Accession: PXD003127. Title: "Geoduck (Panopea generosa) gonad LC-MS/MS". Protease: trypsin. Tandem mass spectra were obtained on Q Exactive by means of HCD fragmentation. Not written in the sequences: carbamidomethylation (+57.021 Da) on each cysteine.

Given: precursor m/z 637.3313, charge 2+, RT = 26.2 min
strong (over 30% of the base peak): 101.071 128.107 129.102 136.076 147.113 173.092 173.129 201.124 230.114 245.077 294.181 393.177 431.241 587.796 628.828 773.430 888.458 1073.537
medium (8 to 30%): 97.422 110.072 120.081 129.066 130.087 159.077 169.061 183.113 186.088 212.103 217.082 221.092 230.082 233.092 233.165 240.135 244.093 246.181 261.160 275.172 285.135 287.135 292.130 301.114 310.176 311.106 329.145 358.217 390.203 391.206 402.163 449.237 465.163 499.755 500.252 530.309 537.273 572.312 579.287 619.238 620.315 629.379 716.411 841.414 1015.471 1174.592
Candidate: VTGQDGSVVHFK (prob. 0.99)
Molecular formula: C56H88N16O18
Monoisotopic mass: 1272.6463 Da
Matched intensity: 58%
Bonds covered: 10 of 11
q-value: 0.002
Order not shown by the fragments: G3-Q4
Fragment ions: [(147.113, "y1"), (294.181, "y2"), (431.241, "y3"), (530.309, "y4"), (629.379, "y5"), (716.411, "y6"), (773.430, "y7"), (888.458, "y8"), (1073.537, "y10"), (537.273, "y10^2"), (1174.592, "y11"), (587.796, "y11^2"), (201.124, "b2"), (129.102, "y1-H2O"), (130.087, "y1-NH3"), (499.755, "y9-H2O^2"), (500.252, "y9-NH3^2"), (579.287, "y11-NH3^2"), (183.113, "b2-H2O"), (240.135, "b3-H2O"), (173.129, "a2"), (159.077, "internal TG"), (186.088, "internal GQ"), (244.093, "internal QD"), (285.135, "internal HF"), (287.135, "internal TGQ"), (301.114, "internal GQD"), (402.163, "internal TGQD"), (101.071, "Q immonium"), (110.072, "H immonium"), (120.081, "F immonium")]